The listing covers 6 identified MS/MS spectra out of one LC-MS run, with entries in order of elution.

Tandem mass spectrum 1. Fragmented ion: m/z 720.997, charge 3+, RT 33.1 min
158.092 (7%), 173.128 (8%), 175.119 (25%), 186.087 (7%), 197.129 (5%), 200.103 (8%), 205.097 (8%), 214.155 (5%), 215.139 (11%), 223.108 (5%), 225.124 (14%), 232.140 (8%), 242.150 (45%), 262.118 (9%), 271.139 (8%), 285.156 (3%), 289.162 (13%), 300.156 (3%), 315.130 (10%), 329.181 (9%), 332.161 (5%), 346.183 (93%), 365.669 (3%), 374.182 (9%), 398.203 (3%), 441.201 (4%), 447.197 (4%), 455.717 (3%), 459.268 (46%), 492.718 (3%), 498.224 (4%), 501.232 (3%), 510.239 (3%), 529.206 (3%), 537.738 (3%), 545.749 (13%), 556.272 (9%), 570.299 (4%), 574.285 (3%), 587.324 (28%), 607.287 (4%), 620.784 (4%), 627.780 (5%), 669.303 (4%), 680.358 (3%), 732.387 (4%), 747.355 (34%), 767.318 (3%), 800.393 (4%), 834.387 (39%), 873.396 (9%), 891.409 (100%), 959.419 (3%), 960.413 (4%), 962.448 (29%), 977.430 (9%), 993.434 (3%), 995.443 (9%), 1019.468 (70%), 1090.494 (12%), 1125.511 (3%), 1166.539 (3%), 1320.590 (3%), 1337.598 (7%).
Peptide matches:
1. LQSSSASYGGGFGAGSC[+57.0215]QLGGGR, 0.99
Monoisotopic mass: 2159.9654 Da | Explained intensity: 81% | Source protein: IF rod domain-containing protein (LOC102179515, A0A452FBC7) | Residues: 5-27 | Organism: Capra hircus | Order not shown by the fragments: L1-Q2, S4-A6, S7-Y8
Marked peaks: 158.09 -> y1-NH3, 175.12 -> y1, 186.09 -> int(GAG), 205.10 -> int(GF), 214.16 -> a2, 225.12 -> b2-NH3, 232.14 -> y2, 242.15 -> b2, 262.12 -> int(GGF), 285.16 -> int(LGGG), 289.16 -> y3, 329.18 -> b3, 346.18 -> y4, 365.67 -> y7-NH3++, 374.18 -> y7++, 398.20 -> b4-H2O, 459.27 -> y5, 501.23 -> y11-H2O++, 510.24 -> y11++, 556.27 -> b6-H2O, 570.30 -> y6-NH3, 574.29 -> b6, 587.32 -> y6, 669.30 -> y15++, 747.36 -> y7, 834.39 -> y8, 891.41 -> y9, 960.41 -> y21++, 962.45 -> y10, 977.43 -> b11-H2O, 995.44 -> b11, 1019.47 -> y11, 1166.54 -> y12, 1337.60 -> y15

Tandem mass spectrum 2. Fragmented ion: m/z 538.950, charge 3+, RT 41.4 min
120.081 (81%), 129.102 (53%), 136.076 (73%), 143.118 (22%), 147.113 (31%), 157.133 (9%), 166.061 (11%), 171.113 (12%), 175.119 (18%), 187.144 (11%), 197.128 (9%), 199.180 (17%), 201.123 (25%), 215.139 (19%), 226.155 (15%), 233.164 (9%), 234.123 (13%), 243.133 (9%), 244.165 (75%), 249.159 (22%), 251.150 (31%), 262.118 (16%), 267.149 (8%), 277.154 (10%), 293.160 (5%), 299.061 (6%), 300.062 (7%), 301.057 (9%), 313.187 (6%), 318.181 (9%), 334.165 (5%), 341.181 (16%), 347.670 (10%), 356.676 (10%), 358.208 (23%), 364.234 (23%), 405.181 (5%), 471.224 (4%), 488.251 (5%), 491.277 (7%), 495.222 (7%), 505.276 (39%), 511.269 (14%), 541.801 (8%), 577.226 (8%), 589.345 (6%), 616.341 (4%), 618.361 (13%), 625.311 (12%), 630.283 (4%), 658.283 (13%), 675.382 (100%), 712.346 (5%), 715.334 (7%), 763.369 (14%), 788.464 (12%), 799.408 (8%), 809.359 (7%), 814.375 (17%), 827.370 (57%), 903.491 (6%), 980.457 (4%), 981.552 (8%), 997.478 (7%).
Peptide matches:
1. IHLM[+15.9949]NSDIGLFNPK, 0.99
Monoisotopic mass: 1613.8236 Da | Explained intensity: 66% | Order not shown by the fragments: I1-H2
Marked peaks: 120.08 -> imm F, 129.10 -> y1-H2O, 143.12 -> int(IG-CO), 147.11 -> y1, 171.11 -> int(IG), 226.16 -> y2-H2O, 234.12 -> int(FN-CO), 244.17 -> y2, 251.15 -> b2, 262.12 -> int(FN), 318.18 -> int(GLF), 341.18 -> y3-NH3, 347.67 -> b6-H2O++, 356.68 -> b6++, 358.21 -> y3, 364.23 -> b3, 405.18 -> b7-H2O++, 488.25 -> y4-NH3, 505.28 -> y4, 511.27 -> b4, 618.36 -> y5, 625.31 -> b5, 675.38 -> y6, 712.35 -> b6, 763.37 -> b7-CH4SO, 788.46 -> y7, 809.36 -> b7-H2O, 827.37 -> b7, 903.49 -> y8, 980.46 -> b9-NH3, 997.48 -> b9

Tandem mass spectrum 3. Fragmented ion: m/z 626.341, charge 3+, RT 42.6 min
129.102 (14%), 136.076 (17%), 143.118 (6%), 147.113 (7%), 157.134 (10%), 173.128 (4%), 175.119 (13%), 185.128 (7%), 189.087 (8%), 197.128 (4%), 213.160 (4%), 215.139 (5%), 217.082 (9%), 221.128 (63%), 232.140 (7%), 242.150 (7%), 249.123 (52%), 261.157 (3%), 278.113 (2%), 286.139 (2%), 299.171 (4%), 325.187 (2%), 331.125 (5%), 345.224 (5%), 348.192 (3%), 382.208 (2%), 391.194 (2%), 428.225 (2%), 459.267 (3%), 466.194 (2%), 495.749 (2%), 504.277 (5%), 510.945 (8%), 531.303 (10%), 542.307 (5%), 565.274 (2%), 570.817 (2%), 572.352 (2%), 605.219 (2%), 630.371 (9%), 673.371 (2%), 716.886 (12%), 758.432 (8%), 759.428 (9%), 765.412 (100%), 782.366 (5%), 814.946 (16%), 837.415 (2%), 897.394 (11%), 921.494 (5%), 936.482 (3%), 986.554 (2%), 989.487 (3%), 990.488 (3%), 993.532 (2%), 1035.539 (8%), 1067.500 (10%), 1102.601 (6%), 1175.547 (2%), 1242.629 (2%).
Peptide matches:
1. TFVPSSRPGQFTLGNIR, 0.98
Monoisotopic mass: 1875.9955 Da | Explained intensity: 53% | Source protein: Lipocalin 2 (LCN2, A0A8C2RL34) | Residues: 119-135 | Organism: Capra hircus | Order not shown by the fragments: T1-F2, S6-R7, P8-T12, G14-I16
Marked peaks: 175.12 -> y1, 197.13 -> int(VP), 215.14 -> int(TL), 221.13 -> a2, 249.12 -> b2, 348.19 -> b3, 428.23 -> b8-NH3++, 459.27 -> y4, 572.35 -> y5, 673.37 -> y12++, 716.89 -> y13++, 765.41 -> y14++, 814.95 -> y15++, 1102.60 -> y10

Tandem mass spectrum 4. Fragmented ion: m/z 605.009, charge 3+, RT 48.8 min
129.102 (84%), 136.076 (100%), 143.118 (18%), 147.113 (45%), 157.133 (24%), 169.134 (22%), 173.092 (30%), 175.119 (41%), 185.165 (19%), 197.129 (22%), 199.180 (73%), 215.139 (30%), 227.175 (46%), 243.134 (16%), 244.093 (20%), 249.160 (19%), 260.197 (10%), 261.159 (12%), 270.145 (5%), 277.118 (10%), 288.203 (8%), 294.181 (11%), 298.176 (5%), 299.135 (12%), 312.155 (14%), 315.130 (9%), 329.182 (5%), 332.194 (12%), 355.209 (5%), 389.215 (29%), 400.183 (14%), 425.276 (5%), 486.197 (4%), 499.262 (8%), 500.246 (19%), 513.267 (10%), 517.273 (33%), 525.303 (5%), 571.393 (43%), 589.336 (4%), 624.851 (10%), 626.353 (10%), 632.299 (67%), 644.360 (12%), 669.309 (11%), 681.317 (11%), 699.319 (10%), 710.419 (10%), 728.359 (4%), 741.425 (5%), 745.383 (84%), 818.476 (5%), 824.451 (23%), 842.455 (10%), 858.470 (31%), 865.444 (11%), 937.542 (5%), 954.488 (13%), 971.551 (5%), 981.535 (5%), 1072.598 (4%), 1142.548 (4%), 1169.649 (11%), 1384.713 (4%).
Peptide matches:
1. ILSQTTPTLILDQGNAK, 0.99
Monoisotopic mass: 1811.9993 Da | Explained intensity: 55% | Order not shown by the fragments: S3-T6, N15-A16
Marked peaks: 129.10 -> y1-H2O, 147.11 -> y1, 197.13 -> int(TL-H2O), 199.18 -> a2, 215.14 -> int(TL), 227.18 -> b2, 244.09 -> int(DQ), 329.18 -> int(LSQ), 332.19 -> y3, 389.22 -> y4, 425.28 -> int(PTLI), 500.25 -> y5-NH3, 517.27 -> y5, 525.30 -> b5-H2O, 626.35 -> b6-H2O, 632.30 -> y6, 644.36 -> b6, 728.36 -> y7-NH3, 745.38 -> y7, 824.45 -> b8-H2O, 842.46 -> b8, 858.47 -> y8, 937.54 -> b9-H2O, 971.55 -> y9, 1072.60 -> y10, 1169.65 -> y11

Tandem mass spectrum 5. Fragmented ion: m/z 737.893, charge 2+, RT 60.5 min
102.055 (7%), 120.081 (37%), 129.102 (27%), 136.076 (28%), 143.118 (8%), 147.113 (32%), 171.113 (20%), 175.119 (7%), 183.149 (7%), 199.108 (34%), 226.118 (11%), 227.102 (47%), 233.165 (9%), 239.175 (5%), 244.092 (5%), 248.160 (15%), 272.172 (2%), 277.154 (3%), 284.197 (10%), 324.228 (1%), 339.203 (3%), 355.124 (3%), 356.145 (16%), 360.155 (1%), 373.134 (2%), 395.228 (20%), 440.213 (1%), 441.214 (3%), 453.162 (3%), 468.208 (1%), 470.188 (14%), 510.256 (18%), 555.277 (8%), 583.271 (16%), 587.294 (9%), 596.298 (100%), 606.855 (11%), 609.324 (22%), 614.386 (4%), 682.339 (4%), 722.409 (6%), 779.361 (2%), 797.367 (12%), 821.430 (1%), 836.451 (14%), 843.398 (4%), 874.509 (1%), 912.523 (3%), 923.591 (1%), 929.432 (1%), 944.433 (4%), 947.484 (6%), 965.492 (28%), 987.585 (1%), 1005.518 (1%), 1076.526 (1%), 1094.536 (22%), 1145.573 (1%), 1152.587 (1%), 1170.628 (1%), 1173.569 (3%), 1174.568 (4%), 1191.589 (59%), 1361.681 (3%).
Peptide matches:
1. LGIPEENIVDFTK, 0.99
Monoisotopic mass: 1473.7715 Da | Explained intensity: 80% | Order not shown by the fragments: L1-G2
Marked peaks: 102.06 -> imm E, 120.08 -> imm F, 129.10 -> y1-H2O, 143.12 -> a2, 147.11 -> y1, 171.11 -> b2, 199.11 -> int(PE-CO), 227.10 -> int(PE), 244.09 -> int(EN), 248.16 -> y2, 284.20 -> b3, 355.12 -> int(EEN-H2O), 356.15 -> int(PEE), 373.13 -> int(EEN), 395.23 -> y3, 470.19 -> int(PEEN), 510.26 -> y4, 583.27 -> int(PEENI), 587.29 -> y10-H2O++, 596.30 -> y10++, 609.32 -> y5, 682.34 -> int(PEENIV), 722.41 -> y6, 836.45 -> y7, 947.48 -> y8-H2O, 965.49 -> y8, 1076.53 -> y9-H2O, 1094.54 -> y9, 1173.57 -> y10-H2O, 1174.57 -> y10-NH3, 1191.59 -> y10

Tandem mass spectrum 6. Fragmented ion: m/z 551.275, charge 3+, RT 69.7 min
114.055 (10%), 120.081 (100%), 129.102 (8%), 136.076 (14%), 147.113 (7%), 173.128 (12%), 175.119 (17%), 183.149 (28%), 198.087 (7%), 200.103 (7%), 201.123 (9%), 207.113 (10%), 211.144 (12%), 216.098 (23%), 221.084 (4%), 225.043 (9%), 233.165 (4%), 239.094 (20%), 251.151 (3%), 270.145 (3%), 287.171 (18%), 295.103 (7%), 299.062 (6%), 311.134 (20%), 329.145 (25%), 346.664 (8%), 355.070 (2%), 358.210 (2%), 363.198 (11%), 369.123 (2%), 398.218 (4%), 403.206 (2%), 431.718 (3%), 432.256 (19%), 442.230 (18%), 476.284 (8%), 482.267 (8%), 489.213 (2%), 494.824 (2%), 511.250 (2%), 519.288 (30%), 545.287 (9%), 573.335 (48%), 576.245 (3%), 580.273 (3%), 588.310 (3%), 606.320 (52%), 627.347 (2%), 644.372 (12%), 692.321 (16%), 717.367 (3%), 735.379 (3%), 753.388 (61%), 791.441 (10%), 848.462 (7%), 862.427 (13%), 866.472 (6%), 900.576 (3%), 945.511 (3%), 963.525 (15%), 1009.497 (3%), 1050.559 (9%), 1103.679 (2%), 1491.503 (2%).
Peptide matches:
1. [+42.0106]-ASQLC[+57.0215]SPIFSSGSLR, 0.99
Monoisotopic mass: 1650.8036 Da | Explained intensity: 63% | Source protein: Keratin 36 (KRT36, A0A452FUX2) | Residues: 2-16 | Organism: Capra hircus | Order not shown by the fragments: S2-Q3, G12-L14
Marked peaks: 114.06 -> b1, 120.08 -> imm F, 173.13 -> int(SL-CO), 175.12 -> y1, 183.15 -> int(PI-CO), 198.09 -> int(SQ-H2O), 201.12 -> int(SL), 211.14 -> int(PI), 216.10 -> int(SQ), 311.13 -> b3-H2O, 329.15 -> b3, 358.21 -> y3-NH3, 432.26 -> y4, 442.23 -> b4, 482.27 -> y9++, 489.21 -> int(SQLC[+57.0215]), 519.29 -> y5, 588.31 -> y6-H2O, 606.32 -> y6, 717.37 -> y13-H2O++, 735.38 -> y7-H2O, 753.39 -> y7, 848.46 -> y8-H2O, 866.47 -> y8, 945.51 -> y9-H2O, 963.53 -> y9, 1050.56 -> y10

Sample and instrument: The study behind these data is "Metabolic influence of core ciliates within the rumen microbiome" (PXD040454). Species: Capra hircus. Genome-centric metaproteomics of rumen fluid from lactating cattle and goats fed a control diet or a diet supplemented with corn oil and wheat starch, to describe the metabolic niches of rumen protozoa (ciliates) relative to bacteria and their link to methane emission. This dataset holds goat rumen fluid metaproteomes. The sample: material: rumen fluid. Digest: trypsin. Analysis was carried out on Q Exactive HF.